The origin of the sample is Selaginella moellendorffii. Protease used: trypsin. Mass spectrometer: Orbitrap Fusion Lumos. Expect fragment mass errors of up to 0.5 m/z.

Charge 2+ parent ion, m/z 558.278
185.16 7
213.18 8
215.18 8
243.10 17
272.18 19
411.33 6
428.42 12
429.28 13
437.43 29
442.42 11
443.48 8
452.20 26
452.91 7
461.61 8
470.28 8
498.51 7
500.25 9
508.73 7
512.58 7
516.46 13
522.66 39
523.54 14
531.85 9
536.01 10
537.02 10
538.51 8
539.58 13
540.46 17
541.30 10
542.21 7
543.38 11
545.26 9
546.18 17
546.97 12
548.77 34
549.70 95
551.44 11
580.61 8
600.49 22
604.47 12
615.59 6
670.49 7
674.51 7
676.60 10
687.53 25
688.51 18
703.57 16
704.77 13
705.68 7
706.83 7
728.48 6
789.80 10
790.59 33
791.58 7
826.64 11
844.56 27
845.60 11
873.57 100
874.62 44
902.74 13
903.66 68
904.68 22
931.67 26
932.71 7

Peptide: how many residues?
10 amino acid residues.

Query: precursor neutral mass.
Using (m/z − 1.00728) × 2, the mass is 1114.541 Da.

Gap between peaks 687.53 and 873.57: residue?
A difference of 186.04 is observed; it matches tryptophan (W), residue mass 186.08.

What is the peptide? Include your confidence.
IEWSGDGVPR - very high, 99%

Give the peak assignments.
215.18: a2
243.10: b2
272.18: y2
428.42: y4
429.28: b3
437.43: y8^2+
498.51: b4-18
516.46: b4
543.38: y5
549.70: precursor-18^2+
600.49: y6
687.53: y7
826.64: b8-18
844.56: b8
845.60: b8 iso1
873.57: y8
874.62: y8 iso1